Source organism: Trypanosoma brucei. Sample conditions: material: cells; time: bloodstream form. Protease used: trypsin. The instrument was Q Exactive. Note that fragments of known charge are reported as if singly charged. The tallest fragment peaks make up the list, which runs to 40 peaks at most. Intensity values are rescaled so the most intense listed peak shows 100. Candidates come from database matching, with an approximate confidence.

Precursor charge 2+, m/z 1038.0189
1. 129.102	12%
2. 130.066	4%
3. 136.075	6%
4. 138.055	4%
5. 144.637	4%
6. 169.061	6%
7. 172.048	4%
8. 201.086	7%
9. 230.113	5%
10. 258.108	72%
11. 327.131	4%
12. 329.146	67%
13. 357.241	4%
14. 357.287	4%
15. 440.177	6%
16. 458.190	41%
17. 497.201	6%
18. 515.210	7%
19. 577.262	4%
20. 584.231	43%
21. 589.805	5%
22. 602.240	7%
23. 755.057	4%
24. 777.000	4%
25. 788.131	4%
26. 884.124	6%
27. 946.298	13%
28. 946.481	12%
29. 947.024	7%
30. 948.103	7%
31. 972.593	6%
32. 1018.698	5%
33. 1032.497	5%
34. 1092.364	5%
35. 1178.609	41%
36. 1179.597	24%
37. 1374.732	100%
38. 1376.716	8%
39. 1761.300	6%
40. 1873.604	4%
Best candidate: (ac)-SGAAEGSVPVPQAVTEDYKK, fairly confident, 90%
Theoretical neutral mass: 2074.0219 Da | Matched intensity: 74% | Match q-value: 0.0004 | Source protein: STI1 domain-containing protein (Tb06.4F7.320, Q585Z8) | Residues: 2-21 | Protein's organism: Trypanosoma brucei | Precursor neutral mass: 2074.023 Da
Ion assignments:
129.10 → y1-H2O
136.08 → imm(Y)
169.06 → b2-H2O
201.09 → internal AE
230.11 → a3
258.11 → b3
329.15 → b4
440.18 → b5-H2O
458.19 → b5
497.20 → b6-H2O
515.21 → b6
584.23 → b7-H2O
589.81 → y10++
602.24 → b7
1178.61 → y10
1374.73 → y12